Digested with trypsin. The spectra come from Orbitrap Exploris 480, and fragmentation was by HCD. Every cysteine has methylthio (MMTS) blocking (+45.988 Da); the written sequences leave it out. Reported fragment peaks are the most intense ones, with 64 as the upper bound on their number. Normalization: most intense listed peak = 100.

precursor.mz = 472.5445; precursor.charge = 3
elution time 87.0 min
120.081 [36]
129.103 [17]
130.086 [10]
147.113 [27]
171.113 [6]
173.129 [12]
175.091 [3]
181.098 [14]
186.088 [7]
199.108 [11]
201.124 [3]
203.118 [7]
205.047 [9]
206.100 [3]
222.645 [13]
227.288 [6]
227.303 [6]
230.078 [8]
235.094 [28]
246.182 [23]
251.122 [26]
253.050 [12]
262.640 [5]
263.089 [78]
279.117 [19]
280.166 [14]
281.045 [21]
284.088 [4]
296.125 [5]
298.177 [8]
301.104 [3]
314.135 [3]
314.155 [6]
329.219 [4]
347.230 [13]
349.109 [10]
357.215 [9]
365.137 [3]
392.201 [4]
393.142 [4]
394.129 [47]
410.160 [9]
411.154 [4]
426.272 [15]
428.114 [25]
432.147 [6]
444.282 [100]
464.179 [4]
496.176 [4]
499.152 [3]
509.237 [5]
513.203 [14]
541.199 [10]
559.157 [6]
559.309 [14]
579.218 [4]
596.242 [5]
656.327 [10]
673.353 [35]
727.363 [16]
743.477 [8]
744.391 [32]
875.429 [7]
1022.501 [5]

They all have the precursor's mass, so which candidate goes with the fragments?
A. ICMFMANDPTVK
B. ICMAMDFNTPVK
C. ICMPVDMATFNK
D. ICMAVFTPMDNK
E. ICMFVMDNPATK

ICMFMANDPTVK (A). In terms of matched b and y ions, the counts are 13 for A, 7 for B, 4 for C, 4 for D and 6 for E.

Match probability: 99%
Peak assignments: y1 147.113, y2 246.182, y3 347.230, y4 444.282, y4^2+ 222.645, y5 559.309, y6 673.353, y7 744.391, y8 875.429, y9 1022.501, b2 263.089, b3 394.129, b4 541.199, y1-H2O 129.103, y1-NH3 130.086, y3-H2O 329.219, y4-H2O 426.272, y6-NH3 656.327, y7-NH3 727.363, a2 235.094, a4 513.203, int PT-CO 171.113, int TV-CO 173.129, int PT-H2O 181.098, int AN 186.088, int PT 199.108, int TV 201.124, int ND 230.078, int MF-CO 251.122, int CM-CO 253.050, int MF 279.117, int PTV-H2O 280.166, int CM 281.045, int DPT-H2O 296.125, int PTV 298.177, int DPT 314.135, int MFM 410.160, int CMF 428.114, int CMFM 559.157, F immonium 120.081